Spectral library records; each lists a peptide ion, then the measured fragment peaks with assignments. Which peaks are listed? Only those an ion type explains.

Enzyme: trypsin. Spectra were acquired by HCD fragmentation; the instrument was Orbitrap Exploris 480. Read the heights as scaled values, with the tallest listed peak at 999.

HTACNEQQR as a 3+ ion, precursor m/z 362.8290
143.580,128 y2-NH3(2+)
158.094,182 y1-NH3
173.094,97 internal-TA
175.120,570 y1
221.105,95 b2-H2O
239.116,999 b2
286.153,547 y2-NH3
292.142,110 b3-H2O
303.180,879 y2
310.154,316 b3
395.152,104 b4-H2O
413.162,458 b4
414.214,300 y3-NH3
431.238,561 y3
527.208,328 b5
542.272,107 y4-H2O
560.282,182 y4
656.253,173 b6
ID confidence: secure